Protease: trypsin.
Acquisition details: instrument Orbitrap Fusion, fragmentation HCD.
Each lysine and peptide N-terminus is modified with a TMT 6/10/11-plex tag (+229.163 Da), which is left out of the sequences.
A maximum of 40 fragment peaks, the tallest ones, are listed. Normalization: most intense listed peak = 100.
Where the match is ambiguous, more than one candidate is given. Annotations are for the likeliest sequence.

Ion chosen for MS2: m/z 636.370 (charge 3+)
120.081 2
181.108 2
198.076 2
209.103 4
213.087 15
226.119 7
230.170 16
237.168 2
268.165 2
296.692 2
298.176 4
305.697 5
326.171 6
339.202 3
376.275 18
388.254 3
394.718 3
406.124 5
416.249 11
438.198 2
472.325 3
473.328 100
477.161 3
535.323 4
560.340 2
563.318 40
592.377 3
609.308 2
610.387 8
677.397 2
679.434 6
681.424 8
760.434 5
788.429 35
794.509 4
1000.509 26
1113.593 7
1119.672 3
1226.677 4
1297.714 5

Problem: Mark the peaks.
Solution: 376.275 -> y1 +K, 473.328 -> y2 +P, 237.168 -> y2++, 610.387 -> y3 +H, 305.697 -> y3++, 681.424 -> y4 +A, 794.509 -> y5 +L, 1119.672 -> y8 +PDI, 560.340 -> y8++, 416.249 -> b1 +W, 563.318 -> b2 +F, 788.429 -> b4 +PQ, 1000.509 -> b6 +PD, 1113.593 -> b7 +I, 1226.677 -> b8 +L, 1297.714 -> b9 +A, 592.377 -> y3-H2O, 388.254 -> a1, 535.323 -> a2, 760.434 -> a4, 181.108 -> internal AH-CO, 209.103 -> internal AH, 213.087 -> internal PD, 226.119 -> internal PQ, 326.171 -> internal PDI, 438.198 -> internal PQPD, 120.081 -> immonium F, 230.170 -> cleaved tag

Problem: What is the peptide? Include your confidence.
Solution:
#1 WFPQPDILAHPK [0.99]